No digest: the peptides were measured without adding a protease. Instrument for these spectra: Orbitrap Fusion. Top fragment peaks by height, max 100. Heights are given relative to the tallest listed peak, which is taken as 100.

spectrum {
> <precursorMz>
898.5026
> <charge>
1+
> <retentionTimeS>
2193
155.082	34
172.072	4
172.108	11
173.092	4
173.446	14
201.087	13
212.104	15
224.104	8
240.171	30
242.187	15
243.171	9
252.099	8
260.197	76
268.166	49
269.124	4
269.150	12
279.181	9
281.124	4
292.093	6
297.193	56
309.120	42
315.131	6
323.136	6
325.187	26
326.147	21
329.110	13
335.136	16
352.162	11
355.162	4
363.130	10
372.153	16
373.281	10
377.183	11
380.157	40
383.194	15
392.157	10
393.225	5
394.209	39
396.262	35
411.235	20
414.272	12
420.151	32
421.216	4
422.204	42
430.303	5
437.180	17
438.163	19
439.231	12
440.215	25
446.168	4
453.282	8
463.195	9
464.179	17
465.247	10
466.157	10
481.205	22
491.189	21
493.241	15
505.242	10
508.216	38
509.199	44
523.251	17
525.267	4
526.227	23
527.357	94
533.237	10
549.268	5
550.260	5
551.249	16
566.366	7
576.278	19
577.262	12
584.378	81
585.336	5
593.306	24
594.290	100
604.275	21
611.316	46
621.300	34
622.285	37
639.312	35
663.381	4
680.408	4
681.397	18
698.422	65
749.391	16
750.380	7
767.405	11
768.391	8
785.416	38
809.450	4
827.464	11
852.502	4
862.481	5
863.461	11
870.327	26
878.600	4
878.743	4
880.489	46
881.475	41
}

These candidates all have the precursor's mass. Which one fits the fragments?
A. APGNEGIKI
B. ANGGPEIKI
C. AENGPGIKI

The answer is C. Matched ions (b and y): 7 for A, 6 for B and 13 for C.

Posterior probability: 0.99
Explained peaks:
260.197	y2+
373.281	y3+
430.303	y4+
527.357	y5+
584.378	y6+
698.422	y7+
827.464	y8+
201.087	b2+
315.131	b3+
372.153	b4+
526.227	b6+
639.312	b7+
767.405	b8+
242.187	y2-H2O+
681.397	y7-NH3+
809.450	y8-H2O+
508.216	b6-H2O+
509.199	b6-NH3+
621.300	b7-H2O+
622.285	b7-NH3+
749.391	b8-H2O+
750.380	b8-NH3+
173.092	a2+
611.316	a7+
880.489	precursor-H2O+
881.475	precursor-NH3+
212.104	int GPG
268.166	int PGI
269.124	int NGP
325.187	int GPGI
326.147	int NGPG
396.262	int PGIK